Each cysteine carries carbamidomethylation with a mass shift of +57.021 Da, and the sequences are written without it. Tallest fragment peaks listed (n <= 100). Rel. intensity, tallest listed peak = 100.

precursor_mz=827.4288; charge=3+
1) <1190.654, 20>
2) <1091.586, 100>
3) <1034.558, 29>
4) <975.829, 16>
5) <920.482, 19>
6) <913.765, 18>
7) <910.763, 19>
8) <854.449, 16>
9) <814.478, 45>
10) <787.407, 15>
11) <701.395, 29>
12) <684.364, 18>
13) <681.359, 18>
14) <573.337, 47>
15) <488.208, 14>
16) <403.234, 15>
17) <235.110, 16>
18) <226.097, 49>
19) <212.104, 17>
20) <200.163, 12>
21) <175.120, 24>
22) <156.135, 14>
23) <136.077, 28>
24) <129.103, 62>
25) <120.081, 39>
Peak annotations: 175.120 y1 +R; 403.234 y3 +LD; 573.337 y5 +AV; 701.395 y6 +Q; 814.478 y7 +I; 1034.558 y9 +GY; 1091.586 y10 +G; 1190.654 y11 +V; 684.364 y6-NH3; 212.104 int(PN); 120.081 imm(F); 136.077 imm(Y)
Peptide: APNEFNLKDFNVGGYIQAVLDR
Confidence: highly likely, 90%
PTMs: none | Formula: C112H170N30O34 | Intensity explained: 59% | Precursor neutral mass: 2479.265 Da | Stretches of unproven order: A1-N11, G14-Y15, A18-V19, L20-D21

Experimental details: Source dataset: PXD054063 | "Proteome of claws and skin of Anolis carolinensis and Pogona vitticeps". The study's record names Anolis carolinensis and Pogona vitticeps. The proteins had been digested by trypsin. The measurements used Orbitrap Exploris 480 as the mass spectrometer and HCD for fragmentation.